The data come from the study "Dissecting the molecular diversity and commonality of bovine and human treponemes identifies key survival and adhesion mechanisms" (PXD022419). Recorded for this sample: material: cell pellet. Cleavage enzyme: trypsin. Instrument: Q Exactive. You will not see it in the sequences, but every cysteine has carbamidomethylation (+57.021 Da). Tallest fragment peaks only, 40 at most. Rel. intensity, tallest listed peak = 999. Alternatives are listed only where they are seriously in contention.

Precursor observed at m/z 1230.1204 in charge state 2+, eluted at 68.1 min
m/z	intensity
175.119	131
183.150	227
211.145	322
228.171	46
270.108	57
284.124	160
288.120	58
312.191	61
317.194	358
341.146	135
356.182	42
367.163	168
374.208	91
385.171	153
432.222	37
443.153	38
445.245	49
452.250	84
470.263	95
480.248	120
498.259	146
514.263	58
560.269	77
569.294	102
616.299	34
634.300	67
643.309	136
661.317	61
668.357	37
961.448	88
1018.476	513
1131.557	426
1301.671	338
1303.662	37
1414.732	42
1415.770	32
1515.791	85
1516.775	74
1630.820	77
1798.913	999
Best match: ADTPLYPADTIAVIGGGNVAMDAAR, probability 99%
Modified residues: none
Calculated mass: 2458.2162 Da
Cleavages seen: 15 of 24
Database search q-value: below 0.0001
Peak assignments: 175.119 = y1 | 317.194 = y3 | 432.222 = y4 | 634.300 = y6 | 961.448 = y10 | 1018.476 = y11 | 1131.557 = y12 | 1301.671 = y14 | 1414.732 = y15 | 1515.791 = y16 | 1630.820 = y17 | 1798.913 = y19 | 288.120 = b3 | 385.171 = b4 | 498.259 = b5 | 661.317 = b6 | 270.108 = b3-H2O | 367.163 = b4-H2O | 480.248 = b5-H2O | 643.309 = b6-H2O | 470.263 = a5 | 183.150 = internal PL-CO | 211.145 = internal PL | 284.124 = internal PAD | 312.191 = internal TPL | 374.208 = internal PLY | 445.245 = internal LYPA | 569.294 = internal PADTIA